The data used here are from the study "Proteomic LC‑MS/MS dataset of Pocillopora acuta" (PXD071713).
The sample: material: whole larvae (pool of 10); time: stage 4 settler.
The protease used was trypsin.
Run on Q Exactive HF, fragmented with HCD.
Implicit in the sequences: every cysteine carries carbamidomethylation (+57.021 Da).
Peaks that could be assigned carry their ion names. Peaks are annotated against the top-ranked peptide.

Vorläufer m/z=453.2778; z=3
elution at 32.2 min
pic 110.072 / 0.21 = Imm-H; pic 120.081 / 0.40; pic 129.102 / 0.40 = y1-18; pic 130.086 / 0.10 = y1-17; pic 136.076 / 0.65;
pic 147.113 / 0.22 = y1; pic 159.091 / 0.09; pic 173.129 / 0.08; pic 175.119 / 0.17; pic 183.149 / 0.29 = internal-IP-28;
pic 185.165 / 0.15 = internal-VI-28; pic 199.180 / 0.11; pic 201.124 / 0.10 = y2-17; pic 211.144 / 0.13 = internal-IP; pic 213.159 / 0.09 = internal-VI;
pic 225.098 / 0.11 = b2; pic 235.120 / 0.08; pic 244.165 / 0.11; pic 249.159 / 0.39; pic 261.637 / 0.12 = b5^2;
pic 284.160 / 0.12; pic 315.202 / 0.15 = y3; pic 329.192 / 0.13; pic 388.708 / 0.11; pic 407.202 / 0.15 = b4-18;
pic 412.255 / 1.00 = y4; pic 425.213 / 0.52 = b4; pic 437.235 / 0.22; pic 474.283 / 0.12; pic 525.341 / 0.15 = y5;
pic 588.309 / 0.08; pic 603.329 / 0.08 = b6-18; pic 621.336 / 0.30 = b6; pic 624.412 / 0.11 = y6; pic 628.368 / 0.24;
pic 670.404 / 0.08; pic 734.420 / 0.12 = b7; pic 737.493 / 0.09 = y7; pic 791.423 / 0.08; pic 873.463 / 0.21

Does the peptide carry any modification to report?
No modification to report.

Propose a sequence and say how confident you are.
HSSIPVIVIPPAK
Probability correct: 99%

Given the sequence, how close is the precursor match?
Against the calculated m/z of 453.2783, the error is -1.0 ppm.

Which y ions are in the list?
y1, y3, y4, y5, y6 and y7.

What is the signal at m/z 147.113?
The peak at m/z 147.113 is the ion y1, which here means the last residue (K), charge 1+.

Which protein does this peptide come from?
UspA domain-containing protein (pdam_00022201, A0A3M6UPG2, Pocillopora damicornis), residues 144 to 156.